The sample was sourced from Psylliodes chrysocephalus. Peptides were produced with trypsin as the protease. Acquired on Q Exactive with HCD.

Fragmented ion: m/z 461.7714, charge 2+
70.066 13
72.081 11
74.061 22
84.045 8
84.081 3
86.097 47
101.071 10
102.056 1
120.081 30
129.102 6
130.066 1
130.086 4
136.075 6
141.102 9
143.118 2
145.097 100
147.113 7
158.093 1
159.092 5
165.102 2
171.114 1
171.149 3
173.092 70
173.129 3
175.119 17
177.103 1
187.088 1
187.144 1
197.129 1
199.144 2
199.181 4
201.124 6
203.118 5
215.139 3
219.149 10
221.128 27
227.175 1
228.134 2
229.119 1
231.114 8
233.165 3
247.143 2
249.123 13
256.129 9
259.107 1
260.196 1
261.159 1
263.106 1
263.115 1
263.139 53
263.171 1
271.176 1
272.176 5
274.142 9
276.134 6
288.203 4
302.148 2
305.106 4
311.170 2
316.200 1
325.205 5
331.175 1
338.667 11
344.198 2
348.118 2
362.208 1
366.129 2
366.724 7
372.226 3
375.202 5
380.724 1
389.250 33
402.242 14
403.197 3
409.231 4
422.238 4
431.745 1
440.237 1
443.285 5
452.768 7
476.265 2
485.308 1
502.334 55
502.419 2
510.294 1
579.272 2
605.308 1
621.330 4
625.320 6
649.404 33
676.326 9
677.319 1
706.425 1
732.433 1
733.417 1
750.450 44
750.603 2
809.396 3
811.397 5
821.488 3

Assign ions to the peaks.
175.119 y1 +R
288.203 y2 +L
389.250 y3 +T
502.334 y4 +L
649.404 y5 +F
325.205 y5(2+)
750.450 y6 +T
821.488 y7 +A
173.092 b2 +TA
274.142 b3 +T
158.093 y1-NH3
271.176 y2-NH3
372.226 y3-NH3
485.308 y4-NH3
316.200 y5-H2O(2+)
732.433 y6-H2O
733.417 y6-NH3
366.724 y6-H2O(2+)
402.242 y7-H2O(2+)
256.129 b3-H2O
403.197 b4-H2O
74.061 a1
145.097 a2
452.768 parent-H2O(2+)
187.144 internal LT-CO
197.129 internal LT-H2O
215.139 internal LT
221.128 internal TF-CO
231.114 internal TF-H2O
233.165 internal FL-CO
249.123 internal TF
261.159 internal FL
344.198 internal TFL-H2O
362.208 internal TFL
86.097 imm. L/I
120.081 imm. F

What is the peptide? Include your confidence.
#1 TATFLTLR | very high

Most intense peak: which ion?
The peak at m/z 145.097 belongs to a2, i.e. the first 2 residues (TA), charge 1+, minus CO.

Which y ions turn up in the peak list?
y1, y2, y3, y4, y5, y6 and y7.